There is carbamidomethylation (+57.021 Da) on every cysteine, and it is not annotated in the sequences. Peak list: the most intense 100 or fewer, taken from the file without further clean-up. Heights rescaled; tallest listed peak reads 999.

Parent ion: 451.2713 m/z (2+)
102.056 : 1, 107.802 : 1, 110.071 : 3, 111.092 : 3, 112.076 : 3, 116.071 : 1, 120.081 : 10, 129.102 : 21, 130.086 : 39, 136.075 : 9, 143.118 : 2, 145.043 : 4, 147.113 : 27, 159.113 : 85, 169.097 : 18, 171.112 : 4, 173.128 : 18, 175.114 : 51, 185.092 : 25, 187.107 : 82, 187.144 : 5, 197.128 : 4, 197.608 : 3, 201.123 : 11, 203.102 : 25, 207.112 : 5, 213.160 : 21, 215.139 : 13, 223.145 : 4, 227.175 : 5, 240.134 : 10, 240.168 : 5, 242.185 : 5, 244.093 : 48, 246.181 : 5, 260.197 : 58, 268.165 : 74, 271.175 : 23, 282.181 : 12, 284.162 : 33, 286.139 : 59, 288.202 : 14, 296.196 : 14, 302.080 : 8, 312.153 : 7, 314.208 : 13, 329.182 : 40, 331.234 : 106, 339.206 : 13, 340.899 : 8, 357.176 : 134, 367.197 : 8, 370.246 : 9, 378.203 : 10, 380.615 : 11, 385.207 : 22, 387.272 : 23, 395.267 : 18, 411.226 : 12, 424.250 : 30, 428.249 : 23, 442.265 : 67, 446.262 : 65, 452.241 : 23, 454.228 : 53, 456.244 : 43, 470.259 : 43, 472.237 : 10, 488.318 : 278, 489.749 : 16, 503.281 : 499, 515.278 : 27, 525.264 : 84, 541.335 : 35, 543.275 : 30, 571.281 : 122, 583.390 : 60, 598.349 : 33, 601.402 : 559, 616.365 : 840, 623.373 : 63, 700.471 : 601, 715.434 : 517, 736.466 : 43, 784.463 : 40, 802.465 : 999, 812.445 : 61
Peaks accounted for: y8 = 802.465 | y6 = 616.365 | y7 = 715.434 | y5 = 503.281 | int(LGDA) = 357.176 | y3 = 331.234 | a2 = 159.113 | b2 = 187.107 | b3-H2O = 268.165 | precursor-H2O++ = 442.265 | y4 = 446.262 | int(LGD) = 286.139 | y2 = 260.197 | int(GDA) = 244.093 | y8-H2O = 784.463 | y1-NH3 = 130.086 | y6-H2O = 598.349 | y1 = 147.113 | y4-H2O = 428.249 | int(VLGD) = 385.207 | y1-H2O = 129.102 | int(VL) = 213.160 | b2-H2O = 169.097 | y3-NH3 = 314.208 | y2-H2O = 242.185 | int(LG) = 171.112 | int(LG-CO) = 143.118
Putative peptide: VSVLGDALK
Certainty: 0.99
Chemical formula: C40H72N10O13 | Calculated mass: 900.5280 Da | Mass error: +0.0 ppm | Share of listed intensity explained: 59% | Backbone bonds with an ion: 8 of 8 | Protein: 30S ribosomal protein S8, chloroplastic (PPAR00522_LOCUS7268, A0A7S0YBE7) | Location: 4-12 | Order taken from the database: none

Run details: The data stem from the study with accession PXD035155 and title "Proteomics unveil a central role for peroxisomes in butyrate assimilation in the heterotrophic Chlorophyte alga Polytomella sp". Origin (species): Polytomella sp. SAG 198.80. Sample details: strain: SAG 198.80; material: cells; medium: HBP medium with butyrate (1 gC/L); time: exponential growth phase. The digest was prepared with trypsin. The peptides were measured on Q Exactive HF.